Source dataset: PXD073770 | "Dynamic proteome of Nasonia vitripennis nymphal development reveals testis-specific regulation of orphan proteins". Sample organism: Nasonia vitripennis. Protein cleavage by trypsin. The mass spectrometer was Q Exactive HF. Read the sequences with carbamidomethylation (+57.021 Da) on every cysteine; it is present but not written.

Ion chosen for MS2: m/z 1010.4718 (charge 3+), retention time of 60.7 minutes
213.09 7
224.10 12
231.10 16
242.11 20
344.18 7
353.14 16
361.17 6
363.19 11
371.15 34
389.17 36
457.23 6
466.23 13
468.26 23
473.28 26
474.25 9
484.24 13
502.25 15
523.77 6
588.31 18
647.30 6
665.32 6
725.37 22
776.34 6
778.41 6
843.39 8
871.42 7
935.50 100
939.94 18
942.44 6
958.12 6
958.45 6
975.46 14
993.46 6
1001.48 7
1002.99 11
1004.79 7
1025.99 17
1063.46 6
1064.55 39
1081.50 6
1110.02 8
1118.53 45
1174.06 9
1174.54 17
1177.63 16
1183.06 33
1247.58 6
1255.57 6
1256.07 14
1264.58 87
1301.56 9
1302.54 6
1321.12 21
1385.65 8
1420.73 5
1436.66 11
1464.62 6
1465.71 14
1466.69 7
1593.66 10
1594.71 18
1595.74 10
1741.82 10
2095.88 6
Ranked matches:
  GTTEIYEGQTAHFECQIEPLHDANLR 99%
Theoretical neutral mass: 3028.3985 Da
Intensity explained: 78%
Backbone bonds with an ion: 16 of 25
Fragment annotation: y4 at 473.28, y5 at 588.31, y6 at 725.37, y6^2+ at 363.19, y8 at 935.50, y8^2+ at 468.26, y9 at 1064.55, y10 at 1177.63, y12 at 1465.71, y14 at 1741.82, y14^2+ at 871.42, y15^2+ at 939.94, y16^2+ at 975.46, y17^2+ at 1025.99, y19^2+ at 1118.53, y20^2+ at 1183.06, y21^2+ at 1264.58, y22^2+ at 1321.12, y23^2+ at 1385.65, b4 at 389.17, b5 at 502.25, b6 at 665.32, y9-18^2+ at 523.77, y18-17^2+ at 1081.50, y19-17^2+ at 1110.02, y20-17^2+ at 1174.54, y21-18^2+ at 1255.57, y21-17^2+ at 1256.07, b3-18 at 242.11, b4-18 at 371.15, b5-18 at 484.24, b6-18 at 647.30, b7-18 at 776.34, b10-17 at 1063.46, a4 at 361.17, parent-17^3+ at 1004.79, int(TE-18) at 213.09, int(TE) at 231.10, int(TEI) at 344.18